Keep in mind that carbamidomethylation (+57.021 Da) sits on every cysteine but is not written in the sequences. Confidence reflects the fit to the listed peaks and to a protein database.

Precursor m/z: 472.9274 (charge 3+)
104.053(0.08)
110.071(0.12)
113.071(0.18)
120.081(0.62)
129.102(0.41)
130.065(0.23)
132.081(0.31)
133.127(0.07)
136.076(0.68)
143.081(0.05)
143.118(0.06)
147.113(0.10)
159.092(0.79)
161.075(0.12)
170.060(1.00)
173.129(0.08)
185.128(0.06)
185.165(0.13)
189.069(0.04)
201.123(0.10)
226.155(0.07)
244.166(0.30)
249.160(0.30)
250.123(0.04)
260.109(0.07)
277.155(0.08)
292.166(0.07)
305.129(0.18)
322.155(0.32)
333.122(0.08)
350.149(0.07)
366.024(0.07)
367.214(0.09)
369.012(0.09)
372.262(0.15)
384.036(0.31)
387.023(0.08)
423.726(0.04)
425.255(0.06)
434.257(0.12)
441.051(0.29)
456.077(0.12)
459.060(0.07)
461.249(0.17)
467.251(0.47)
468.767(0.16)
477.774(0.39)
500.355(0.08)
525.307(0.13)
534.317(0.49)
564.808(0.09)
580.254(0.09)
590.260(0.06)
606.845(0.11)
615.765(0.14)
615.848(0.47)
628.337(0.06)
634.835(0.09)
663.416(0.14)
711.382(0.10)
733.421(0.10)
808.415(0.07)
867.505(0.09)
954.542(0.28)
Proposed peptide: WYLSGFYKKPK
ID confidence: 99%
Cleavages seen: 9 of 10
Matched peaks:
104.053(0.08) (none)
110.071(0.12) (none)
113.071(0.18) (none)
120.081(0.62) (imm(F))
129.102(0.41) (y1-H2O)
130.065(0.23) (none)
132.081(0.31) (none)
133.127(0.07) (none)
136.076(0.68) (imm(Y))
143.081(0.05) (none)
143.118(0.06) (none)
147.113(0.10) (y1)
159.092(0.79) (imm(W))
161.075(0.12) (none)
170.060(1.00) (none)
173.129(0.08) (int(LS-CO))
185.128(0.06) (none)
185.165(0.13) (none)
189.069(0.04) (none)
201.123(0.10) (int(LS))
226.155(0.07) (y2-H2O)
244.166(0.30) (y2)
249.160(0.30) (int(YL-CO))
250.123(0.04) (none)
260.109(0.07) (none)
277.155(0.08) (int(YL))
292.166(0.07) (int(YK))
305.129(0.18) (none)
322.155(0.32) (a2)
333.122(0.08) (none)
350.149(0.07) (b2)
366.024(0.07) (none)
367.214(0.09) (none)
369.012(0.09) (none)
372.262(0.15) (y3)
384.036(0.31) (none)
387.023(0.08) (none)
423.726(0.04) (none)
425.255(0.06) (none)
434.257(0.12) (y7^2+)
441.051(0.29) (none)
456.077(0.12) (none)
459.060(0.07) (none)
461.249(0.17) (none)
467.251(0.47) (p-NH3^3+)
468.767(0.16) (y8-H2O^2+)
477.774(0.39) (y8^2+)
500.355(0.08) (y4)
525.307(0.13) (y9-H2O^2+)
534.317(0.49) (y9^2+)
564.808(0.09) (none)
580.254(0.09) (none)
590.260(0.06) (none)
606.845(0.11) (y10-H2O^2+)
615.765(0.14) (none)
615.848(0.47) (y10^2+)
628.337(0.06) (none)
634.835(0.09) (none)
663.416(0.14) (y5)
711.382(0.10) (none)
733.421(0.10) (none)
808.415(0.07) (none)
867.505(0.09) (y7)
954.542(0.28) (y8)

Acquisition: The sample was sourced from Homo sapiens. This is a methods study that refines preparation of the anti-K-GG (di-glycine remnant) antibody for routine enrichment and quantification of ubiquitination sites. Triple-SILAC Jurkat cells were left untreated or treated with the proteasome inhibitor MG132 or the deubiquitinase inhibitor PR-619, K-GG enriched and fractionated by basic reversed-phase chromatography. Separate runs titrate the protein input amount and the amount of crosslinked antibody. The digest was prepared with trypsin. Fragmentation type: HCD.